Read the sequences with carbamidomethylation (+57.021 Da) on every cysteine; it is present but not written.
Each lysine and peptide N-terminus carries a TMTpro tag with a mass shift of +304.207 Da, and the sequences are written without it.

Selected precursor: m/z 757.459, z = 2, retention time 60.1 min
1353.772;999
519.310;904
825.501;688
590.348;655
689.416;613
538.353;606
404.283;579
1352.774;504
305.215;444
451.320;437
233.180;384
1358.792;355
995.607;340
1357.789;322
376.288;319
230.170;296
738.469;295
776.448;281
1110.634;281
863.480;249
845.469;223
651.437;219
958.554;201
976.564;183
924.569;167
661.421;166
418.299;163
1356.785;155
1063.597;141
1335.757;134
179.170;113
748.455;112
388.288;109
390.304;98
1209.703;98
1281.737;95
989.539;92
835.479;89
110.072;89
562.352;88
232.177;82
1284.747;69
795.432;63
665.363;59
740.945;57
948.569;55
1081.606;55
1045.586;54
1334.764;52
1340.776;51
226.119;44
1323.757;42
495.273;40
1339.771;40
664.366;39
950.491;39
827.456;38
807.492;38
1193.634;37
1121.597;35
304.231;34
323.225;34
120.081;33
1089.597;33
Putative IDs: {"VDAVSSLSK": "99%"}
Modifications: only the fixed ones; Formula: C54[13C]14H118N12[15N]4O21; Theoretical neutral mass: 1512.9009 Da; Share of listed intensity explained: 62%; Bonds covered: 8 of 8; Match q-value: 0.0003; Protein match: Reticulon-3 (RTN3, O95197); Location: 818-826; Organism: Homo sapiens; Order taken from the database: none
Interpreted peaks:
ion	m/z
y1	451.320
y2	538.353
y3	651.437
y4	738.469
y5	825.501
y6	924.569
y7	995.607
y8	1110.634
b1	404.283
b2	519.310
b3	590.348
b4	689.416
b5	776.448
b6	863.480
b7	976.564
b8	1063.597
y5-H2O	807.492
b6-H2O	845.469
b7-H2O	958.554
b8-H2O	1045.586
a1	376.288
a3	562.352
a4	661.421
a7	948.569
prec-H2O++	748.455
tag ion	305.215

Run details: Recorded for this sample: organism: Homo sapiens; influenza A virus; strain: A549; material: cells; fraction: F13. Digestion was done with trypsin. The data were collected using HCD fragmentation.